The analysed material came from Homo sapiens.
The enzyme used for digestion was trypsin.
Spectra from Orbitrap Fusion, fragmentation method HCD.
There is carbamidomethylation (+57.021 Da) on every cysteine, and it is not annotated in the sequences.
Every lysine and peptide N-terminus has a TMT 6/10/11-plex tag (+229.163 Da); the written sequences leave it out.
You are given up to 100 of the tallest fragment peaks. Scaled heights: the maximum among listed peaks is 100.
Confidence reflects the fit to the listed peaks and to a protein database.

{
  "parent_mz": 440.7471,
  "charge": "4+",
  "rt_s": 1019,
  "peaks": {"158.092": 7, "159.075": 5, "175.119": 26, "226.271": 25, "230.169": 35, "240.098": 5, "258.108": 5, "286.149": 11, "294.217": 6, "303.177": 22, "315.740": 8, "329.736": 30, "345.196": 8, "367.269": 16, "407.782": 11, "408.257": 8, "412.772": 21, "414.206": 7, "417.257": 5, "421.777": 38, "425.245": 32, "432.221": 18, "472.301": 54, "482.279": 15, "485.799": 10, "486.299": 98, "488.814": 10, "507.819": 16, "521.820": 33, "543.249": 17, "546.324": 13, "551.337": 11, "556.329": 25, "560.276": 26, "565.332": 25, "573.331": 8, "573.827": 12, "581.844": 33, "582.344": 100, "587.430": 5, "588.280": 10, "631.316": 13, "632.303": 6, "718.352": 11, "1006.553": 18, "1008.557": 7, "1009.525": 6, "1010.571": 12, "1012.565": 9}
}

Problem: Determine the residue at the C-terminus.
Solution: Arginine, written R.

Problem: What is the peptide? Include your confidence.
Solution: KAPSEASAQEQR [0.99]

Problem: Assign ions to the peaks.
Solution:
y1	175.119
y2	303.177
y3	432.221
y4	560.276
y5	631.316
y6	718.352
b1	587.430
b1^2	294.217
b2^2	329.736
b4^2	421.777
b5^2	486.299
b6^2	521.820
b7^2	565.332
y1-NH3	158.092
y2-NH3	286.149
y3-H2O	414.206
y4-NH3	543.249
b4-H2O^2	412.772
b7-H2O^2	556.329
AS internal	159.075
QE-H2O internal	240.098
QE internal	258.108
whole tag	230.169

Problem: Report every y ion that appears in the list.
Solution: y1, y2, y3, y4, y5 and y6.

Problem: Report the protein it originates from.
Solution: rRNA methyltransferase 3, mitochondrial (MRM3, Q9HC36), residues 60 to 71.